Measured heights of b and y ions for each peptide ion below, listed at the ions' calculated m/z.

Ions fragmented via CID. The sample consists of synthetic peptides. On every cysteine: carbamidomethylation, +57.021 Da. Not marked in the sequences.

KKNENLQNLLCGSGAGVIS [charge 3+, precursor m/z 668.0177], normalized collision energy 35
(219.134) 2 <y2>, (257.197) 1 <b2>, (307.666) 1 <b5^2>, (318.202) 1 <y3>, (364.208) 1 <b6^2>,
(371.240) 1 <b3>, (375.224) 1 <y4>, (428.238) 1 <b7^2>, (446.261) 1 <y5>, (485.259) 1 <b8^2>,
(500.283) 1 <b4>, (503.282) 1 <y6>, (541.801) 2 <b9^2>, (590.314) 1 <y7>, (598.343) 4 <b10^2>,
(614.326) 1 <b5>, (647.336) 1 <y8>, (678.359) 1 <b11^2>, (706.869) 1 <b12^2>, (727.410) 1 <b6>,
(750.385) 1 <b13^2>, (778.896) 1 <b14^2>, (807.367) 1 <y9>, (814.415) 2 <b15^2>, (842.925) 9 <b16^2>,
(855.468) 1 <b7>, (892.460) 100 <b17^2>, (920.451) 1 <y10>, (937.475) 2 <y18^2>, (949.002) 25 <b18^2>,
(969.511) 1 <b8>, (1033.535) 1 <y11>, (1082.595) 1 <b9>, (1147.578) 1 <y12>, (1195.679) 1 <b10>,
(1275.636) 1 <y13>, (1355.710) 1 <b11>, (1388.720) 1 <y14>, (1499.763) 1 <b13>

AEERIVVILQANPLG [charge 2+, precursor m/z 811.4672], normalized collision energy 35
(286.176) 27 <y3>, (399.229) 1 <b7^2>, (400.219) 15 <y4>, (455.771) 2 <b8^2>, (471.256) 5 <y5>,
(486.231) 5 <b4>, (512.313) 3 <b9^2>, (576.343) 3 <b10^2>, (599.315) 45 <y6>, (611.861) 6 <b11^2>,
(668.883) 14 <b12^2>, (698.383) 38 <b6>, (711.427) 4 <y13^2>, (712.399) 90 <y7>, (717.409) 39 <b13^2>,
(773.951) 48 <b14^2>, (797.452) 42 <b7>, (825.483) 21 <y8>, (910.536) 100 <b8>, (924.551) 23 <y9>,
(1023.620) 80 <y10>, (1136.704) 2 <y11>, (1151.678) 31 <b10>, (1222.715) 32 <b11>, (1292.805) 1 <y12>,
(1336.758) 67 <b12>, (1433.811) 1 <b13>

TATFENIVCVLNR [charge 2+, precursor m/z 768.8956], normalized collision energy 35
(274.140) 2 <b3>, (289.162) 23 <y2>, (402.246) 29 <y3>, (421.208) 1 <b4>, (437.252) 1 <y7^2>,
(494.274) 1 <y8^2>, (501.314) 21 <y4>, (550.251) 6 <b5>, (558.795) 1 <y9^2>, (632.329) 4 <y10^2>,
(661.345) 92 <y5>, (664.294) 4 <b6>, (682.853) 25 <y11^2>, (718.372) 1 <y12^2>, (760.413) 100 <y6>,
(777.378) 12 <b7>, (873.497) 16 <y7>, (876.446) 22 <b8>, (987.540) 38 <y8>, (1036.477) 8 <b9>,
(1116.583) 21 <y9>, (1135.545) 17 <b10>, (1248.629) 22 <b11>, (1263.651) 10 <y10>, (1362.672) 5 <b12>,
(1364.699) 3 <y11>, (1435.736) 1 <y12>

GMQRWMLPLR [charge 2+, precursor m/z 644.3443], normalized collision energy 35
(189.069) 9 <b2>, (288.203) 5 <y2>, (315.194) 2 <y5^2>, (317.128) 9 <b3>, (330.158) 3 <b5^2>,
(385.256) 90 <y3>, (395.678) 3 <b6^2>, (408.233) 3 <y6^2>, (452.220) 6 <b7^2>, (473.229) 29 <b4>,
(486.284) 18 <y7^2>, (498.340) 46 <y4>, (500.746) 26 <b8^2>, (557.288) 10 <b9^2>, (615.834) 48 <y9^2>,
(629.380) 93 <y5>, (659.308) 6 <b5>, (790.349) 25 <b6>, (815.460) 91 <y6>, (903.433) 100 <b7>,
(971.561) 4 <y7>, (1000.486) 5 <b8>, (1113.570) 76 <b9>

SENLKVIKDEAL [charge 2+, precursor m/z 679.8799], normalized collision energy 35
(203.139) 2 <y2>, (217.082) 14 <b2>, (331.125) 22 <b3>, (332.182) 5 <y3>, (336.190) 1 <b6^2>,
(392.732) 1 <b7^2>, (394.232) 1 <y7^2>, (444.209) 54 <b4>, (447.209) 2 <y4>, (456.779) 2 <b8^2>,
(458.279) 4 <y8^2>, (514.293) 16 <b9^2>, (571.843) 51 <y10^2>, (572.304) 51 <b5>, (575.304) 55 <y5>,
(578.814) 26 <b10^2>, (614.333) 56 <b11^2>, (636.364) 11 <y11^2>, (671.372) 100 <b6>, (688.388) 22 <y6>,
(784.456) 80 <b7>, (787.456) 48 <y7>, (912.551) 14 <b8>, (915.551) 43 <y8>, (1027.578) 10 <b9>,
(1028.635) 13 <y9>, (1142.678) 5 <y10>, (1156.621) 6 <b10>, (1227.658) 2 <b11>, (1271.721) 1 <y11>

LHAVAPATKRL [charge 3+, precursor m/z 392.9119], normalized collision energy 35
(126.079) 1 <b2^2>, (132.102) 1 <y1>, (211.132) 1 <b4^2>, (246.650) 1 <b5^2>, (251.150) 42 <b2>,
(259.176) 2 <y4^2>, (288.203) 1 <y2>, (295.176) 5 <b6^2>, (322.187) 6 <b3>, (330.695) 1 <b7^2>,
(343.221) 16 <y6^2>, (378.740) 12 <y7^2>, (381.219) 54 <b8^2>, (416.298) 2 <y3>, (421.256) 1 <b4>,
(428.274) 12 <y8^2>, (445.266) 1 <b9^2>, (463.793) 100 <y9^2>, (492.293) 4 <b5>, (517.346) 5 <y4>,
(523.317) 1 <b10^2>, (532.322) 10 <y10^2>, (588.383) 1 <y5>, (589.346) 1 <b6>, (660.383) 1 <b7>,
(685.436) 5 <y6>, (756.473) 1 <y7>, (761.430) 1 <b8>, (855.541) 1 <y8>, (926.578) 1 <y9>

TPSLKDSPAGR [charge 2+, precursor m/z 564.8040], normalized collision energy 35
(175.119) 5 <y1>, (199.108) 11 <b2>, (232.140) 3 <y2>, (244.135) 2 <y5^2>, (264.163) 1 <b5^2>,
(286.140) 7 <b3>, (303.178) 2 <y3>, (365.193) 1 <b7^2>, (365.696) 20 <y7^2>, (399.224) 11 <b4>,
(400.230) 22 <y4>, (413.719) 1 <b8^2>, (422.238) 19 <y8^2>, (465.754) 100 <y9^2>, (487.262) 98 <y5>,
(514.280) 1 <y10^2>, (527.319) 16 <b5>, (602.289) 99 <y6>, (642.346) 28 <b6>, (729.378) 6 <b7>,
(730.384) 68 <y7>, (826.430) 1 <b8>, (843.468) 33 <y8>, (897.468) 2 <b9>, (930.500) 23 <y9>,
(954.489) 3 <b10>, (1027.553) 1 <y10>

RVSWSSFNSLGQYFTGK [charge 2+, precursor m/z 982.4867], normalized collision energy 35
(305.182) 23 <y3>, (343.209) 5 <b3>, (452.250) 42 <y4>, (457.243) 1 <y8^2>, (500.759) 1 <y9^2>,
(526.251) 6 <b9^2>, (529.288) 13 <b4>, (582.793) 3 <b10^2>, (611.304) 3 <b11^2>, (615.314) 42 <y5>,
(616.320) 31 <b5>, (631.314) 1 <y11^2>, (674.830) 2 <y12^2>, (675.333) 7 <b12^2>, (703.352) 16 <b6>,
(718.346) 1 <y13^2>, (743.372) 8 <y6>, (756.865) 24 <b13^2>, (800.394) 78 <y7>, (811.386) 3 <y14^2>,
(830.399) 3 <b14^2>, (850.421) 32 <b7>, (880.923) 2 <b15^2>, (904.436) 1 <y16^2>, (909.434) 7 <b16^2>,
(913.478) 23 <y8>, (964.464) 87 <b8>, (1000.510) 23 <y9>, (1051.496) 38 <b9>, (1114.553) 19 <y10>,
(1164.580) 100 <b10>, (1221.601) 33 <b11>, (1261.621) 11 <y11>, (1348.653) 11 <y12>, (1349.660) 91 <b12>,
(1435.685) 9 <y13>, (1512.723) 59 <b13>, (1621.765) 3 <y14>, (1659.791) 46 <b14>, (1708.797) 5 <y15>,
(1760.839) 23 <b15>, (1807.865) 2 <y16>, (1817.861) 7 <b16>

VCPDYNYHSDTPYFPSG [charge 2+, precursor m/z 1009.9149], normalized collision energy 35
(407.193) 11 <y4>, (472.186) 1 <b4>, (525.211) 1 <b8^2>, (554.241) 1 <y10^2>, (570.256) 1 <y5>,
(635.249) 2 <b5>, (667.309) 35 <y6>, (692.794) 1 <y12^2>, (725.291) 1 <b12^2>, (749.292) 1 <b6>,
(768.356) 7 <y7>, (774.326) 1 <y13^2>, (806.822) 3 <b13^2>, (831.839) 1 <y14^2>, (883.383) 1 <y8>,
(912.356) 3 <b7>, (928.883) 9 <b15^2>, (960.381) 5 <y16^2>, (970.415) 3 <y9>, (1049.415) 4 <b8>,
(1107.474) 6 <y10>, (1136.447) 1 <b9>, (1251.474) 7 <b10>, (1270.537) 3 <y11>, (1352.521) 45 <b11>,
(1384.580) 5 <y12>, (1449.574) 1 <b12>, (1547.644) 4 <y13>, (1612.637) 20 <b13>, (1662.671) 1 <y14>,
(1759.706) 100 <b14>, (1759.724) 100 <y15>

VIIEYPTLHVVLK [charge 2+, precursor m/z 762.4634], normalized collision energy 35
(213.160) 1 <b2>, (260.197) 2 <y2>, (326.244) 4 <b3>, (354.742) 1 <y6^2>, (359.265) 2 <y3>,
(405.266) 1 <y7^2>, (453.792) 3 <y8^2>, (455.286) 11 <b4>, (458.334) 3 <y4>, (533.800) 1 <b9^2>,
(535.324) 16 <y9^2>, (583.334) 1 <b10^2>, (595.393) 7 <y5>, (599.845) 6 <y10^2>, (618.350) 10 <b5>,
(632.869) 1 <b11^2>, (656.387) 57 <y11^2>, (689.411) 1 <b12^2>, (708.477) 2 <y6>, (712.929) 6 <y12^2>,
(715.403) 1 <b6>, (809.524) 3 <y7>, (816.450) 1 <b7>, (906.577) 100 <y8>, (929.534) 2 <b8>,
(1066.593) 2 <b9>, (1069.641) 40 <y9>, (1165.662) 5 <b10>, (1198.683) 19 <y10>, (1264.730) 5 <b11>,
(1311.767) 12 <y11>, (1377.814) 4 <b12>, (1424.851) 1 <y12>

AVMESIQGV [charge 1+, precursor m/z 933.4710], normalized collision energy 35
(302.153) 2 <b3>, (303.166) 7 <y3>, (416.250) 7 <y4>, (431.196) 12 <b4>, (503.282) 11 <y5>,
(518.228) 18 <b5>, (631.312) 89 <b6>, (632.325) 21 <y6>, (759.371) 100 <b7>, (763.365) 34 <y7>,
(816.392) 92 <b8>, (862.434) 1 <y8>

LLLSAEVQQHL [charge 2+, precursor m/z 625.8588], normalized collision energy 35
(227.175) 39 <b2>, (269.161) 12 <y2>, (312.677) 1 <y5^2>, (340.259) 18 <b3>, (377.198) 1 <y6^2>,
(397.219) 11 <y3>, (412.717) 4 <y7^2>, (427.292) 11 <b4>, (456.233) 3 <y8^2>, (498.329) 17 <b5>,
(512.775) 100 <y9^2>, (525.278) 45 <y4>, (560.311) 43 <b10^2>, (569.317) 8 <y10^2>, (624.346) 1 <y5>,
(627.371) 1 <b6>, (726.440) 29 <b7>, (753.389) 63 <y6>, (824.426) 45 <y7>, (854.498) 10 <b8>,
(911.458) 87 <y8>, (982.557) 6 <b9>, (1024.542) 64 <y9>, (1119.616) 1 <b10>, (1137.626) 1 <y10>

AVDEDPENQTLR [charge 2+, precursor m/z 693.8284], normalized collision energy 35
(286.140) 7 <b3>, (288.203) 4 <y2>, (389.251) 12 <y3>, (415.182) 6 <b4>, (429.227) 5 <y7^2>,
(486.741) 2 <y8^2>, (517.309) 8 <y4>, (530.209) 46 <b5>, (551.262) 1 <y9^2>, (608.776) 27 <y10^2>,
(627.262) 1 <b6>, (631.352) 7 <y5>, (658.310) 2 <y11^2>, (756.305) 5 <b7>, (760.395) 3 <y6>,
(857.448) 100 <y7>, (870.348) 5 <b8>, (972.474) 34 <y8>, (998.406) 8 <b9>, (1099.454) 3 <b10>,
(1101.517) 8 <y9>, (1212.538) 5 <b11>, (1216.544) 12 <y10>